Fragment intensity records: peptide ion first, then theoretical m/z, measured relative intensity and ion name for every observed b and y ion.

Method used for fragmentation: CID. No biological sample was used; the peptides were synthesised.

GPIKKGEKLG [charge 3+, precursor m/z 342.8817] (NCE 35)
155.081	14 [b2]
189.123	4 [y2]
252.145	3 [y5++]
262.681	5 [b5++]
268.166	3 [b3]
291.192	4 [b6++]
316.192	7 [y6++]
317.218	7 [y3]
380.240	43 [y7++]
396.261	3 [b4]
419.761	16 [b8++]
436.782	100 [y8++]
446.261	3 [y4]
476.303	11 [b9++]
485.308	12 [y9++]
503.282	14 [y5]
524.355	3 [b5]
631.377	14 [y6]

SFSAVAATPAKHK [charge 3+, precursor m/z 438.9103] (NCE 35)
235.108	24 [b2]
284.172	1 [y2]
290.682	2 [y5++]
322.140	2 [b3]
341.206	1 [y6++]
376.724	1 [y7++]
393.177	1 [b4]
412.267	7 [y3]
461.777	8 [y9++]
497.296	7 [y10++]
540.812	100 [y11++]
580.357	4 [y5]
584.809	2 [b12++]
614.346	2 [y12++]

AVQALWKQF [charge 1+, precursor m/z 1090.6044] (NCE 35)
370.208	5 [b4]
422.240	6 [y3]
483.293	16 [b5]
608.319	10 [y4]
669.372	32 [b6]
721.403	4 [y5]
792.440	5 [y6]
797.467	5 [b7]
920.499	2 [y7]
925.525	100 [b8]

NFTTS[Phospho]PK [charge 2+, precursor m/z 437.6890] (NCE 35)
147.113	4 [y1]
244.166	8 [y2]
256.609	1 [y4++]
262.119	40 [b2]
307.133	2 [y5++]
363.166	8 [b3]
380.667	10 [y6++]
411.164	14 [y3]
464.214	1 [b4]
512.212	15 [y4]
613.259	100 [y5]
728.265	4 [b6]
760.328	4 [y6]